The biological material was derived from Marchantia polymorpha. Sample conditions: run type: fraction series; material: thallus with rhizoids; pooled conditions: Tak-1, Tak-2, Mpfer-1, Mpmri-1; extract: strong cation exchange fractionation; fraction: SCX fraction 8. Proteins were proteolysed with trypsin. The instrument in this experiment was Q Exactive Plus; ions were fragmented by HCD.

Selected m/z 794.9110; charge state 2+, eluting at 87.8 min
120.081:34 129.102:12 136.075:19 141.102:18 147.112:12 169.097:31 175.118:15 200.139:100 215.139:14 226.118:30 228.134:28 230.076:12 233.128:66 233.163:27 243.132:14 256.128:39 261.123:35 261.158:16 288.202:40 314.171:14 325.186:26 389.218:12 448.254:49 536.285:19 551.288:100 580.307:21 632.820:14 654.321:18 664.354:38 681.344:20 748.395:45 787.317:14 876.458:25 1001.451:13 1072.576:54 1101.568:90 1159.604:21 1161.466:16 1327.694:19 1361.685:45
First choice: NLPYPQWLEPGFK, 99%
Modifications: none
Molecular formula: C78H109N17O19
Backbone bonds with an ion: 6 of 12
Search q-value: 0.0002
Measured neutral mass: 1587.807 Da
Peaks accounted for: immonium F at 120.081; y1-H2O at 129.102; immonium Y at 136.075; y1 at 147.112; a2 at 200.139; int LE-CO at 215.139; int PQ at 226.118; b2 at 228.134; int PY-CO at 233.128; int LE at 243.132; int PY at 261.123; b3 at 325.186; y4 at 448.254; y9++ at 551.288; y10++ at 632.820; int PQWLE at 654.321; y11++ at 681.344; y7 at 876.458; y9 at 1101.568; y11 at 1361.685